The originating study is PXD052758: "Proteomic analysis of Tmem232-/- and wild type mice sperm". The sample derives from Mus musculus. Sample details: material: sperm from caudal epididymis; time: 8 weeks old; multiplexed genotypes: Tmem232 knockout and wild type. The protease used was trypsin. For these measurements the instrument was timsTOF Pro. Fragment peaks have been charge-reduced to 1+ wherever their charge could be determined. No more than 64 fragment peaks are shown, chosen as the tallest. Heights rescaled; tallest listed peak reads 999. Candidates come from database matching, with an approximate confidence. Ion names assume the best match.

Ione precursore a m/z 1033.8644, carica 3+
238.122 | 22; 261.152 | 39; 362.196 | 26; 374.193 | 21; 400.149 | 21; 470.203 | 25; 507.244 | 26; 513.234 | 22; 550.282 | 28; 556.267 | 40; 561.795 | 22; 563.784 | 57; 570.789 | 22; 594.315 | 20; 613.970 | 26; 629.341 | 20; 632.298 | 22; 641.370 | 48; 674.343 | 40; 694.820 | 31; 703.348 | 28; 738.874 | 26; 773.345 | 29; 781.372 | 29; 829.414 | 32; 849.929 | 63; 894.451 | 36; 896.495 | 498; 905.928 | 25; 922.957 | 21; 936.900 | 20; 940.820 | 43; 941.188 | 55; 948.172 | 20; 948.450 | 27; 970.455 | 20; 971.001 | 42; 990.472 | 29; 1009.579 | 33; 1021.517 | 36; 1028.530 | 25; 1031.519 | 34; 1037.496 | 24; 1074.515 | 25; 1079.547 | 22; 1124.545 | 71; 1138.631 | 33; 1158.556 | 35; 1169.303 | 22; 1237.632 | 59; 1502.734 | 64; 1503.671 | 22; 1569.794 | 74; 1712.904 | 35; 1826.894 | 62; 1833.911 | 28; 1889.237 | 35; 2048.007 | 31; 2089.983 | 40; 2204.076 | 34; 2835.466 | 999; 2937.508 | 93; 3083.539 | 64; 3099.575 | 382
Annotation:
641.37 y5
896.50 y8
1009.58 y9
1138.63 y10
2835.47 y26
781.37 b8
1158.56 b11
1833.91 b17
2204.08 b20
1037.50 b19-NH3(2+)
3099.58 p
Peptide: YTPPGAGHYTIMVLFANQEIPASPFHIK
Reliability: probable, 90%
Runners-up: none
Elemental formula: C146H215N35O38S | Calculated mass: 3098.5688 Da | Precursor mass error: +0.8 ppm | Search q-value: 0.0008 | From protein: Filamin-C (Flnc, Q8VHX6) | Position in protein: 834-861 | Taxon: Mus musculus